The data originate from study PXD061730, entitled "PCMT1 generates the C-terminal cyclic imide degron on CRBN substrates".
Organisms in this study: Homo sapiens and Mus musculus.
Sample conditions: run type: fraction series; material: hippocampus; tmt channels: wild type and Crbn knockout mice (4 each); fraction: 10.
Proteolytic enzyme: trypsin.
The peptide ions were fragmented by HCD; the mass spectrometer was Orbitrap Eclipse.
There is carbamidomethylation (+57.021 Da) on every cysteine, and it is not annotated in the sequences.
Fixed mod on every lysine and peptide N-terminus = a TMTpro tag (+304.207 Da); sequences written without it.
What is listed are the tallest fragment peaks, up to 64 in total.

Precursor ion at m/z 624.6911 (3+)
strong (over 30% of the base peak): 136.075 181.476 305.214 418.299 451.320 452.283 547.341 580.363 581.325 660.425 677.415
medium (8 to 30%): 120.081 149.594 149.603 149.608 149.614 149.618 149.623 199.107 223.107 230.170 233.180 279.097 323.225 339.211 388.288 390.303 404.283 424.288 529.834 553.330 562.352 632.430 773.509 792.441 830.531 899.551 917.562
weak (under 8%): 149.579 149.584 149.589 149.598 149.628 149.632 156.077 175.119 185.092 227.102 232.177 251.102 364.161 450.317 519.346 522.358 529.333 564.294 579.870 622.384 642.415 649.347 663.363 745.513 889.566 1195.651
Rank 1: IELLGSYDPQ[+0.9840]K [confident, 99%]
PTMs: deamidation on Q10; Chemical formula: C73[13C]14H140N14[15N]4O26; Share of listed intensity explained: 63%; Observed mass: 1871.051 Da
Annotation: 451.320 -> y1, 580.363 -> y2, 677.415 -> y3, 339.211 -> y3++, 792.441 -> y4, 663.363 -> y9++, 418.299 -> b1, 547.341 -> b2, 660.425 -> b3, 773.509 -> b4, 830.531 -> b5, 917.562 -> b6, 1195.651 -> b8, 562.352 -> y2-H2O, 529.333 -> b2-H2O, 642.415 -> b3-H2O, 899.551 -> b6-H2O, 390.303 -> a1, 519.346 -> a2, 632.430 -> a3, 745.513 -> a4, 889.566 -> a6, 199.107 -> int(PQ[+0.9840]-CO), 223.107 -> int(SY-CO), 227.102 -> int(PQ[+0.9840]), 251.102 -> int(SY), 279.097 -> int(YD), 136.075 -> imm. Y, 305.214 -> tag ion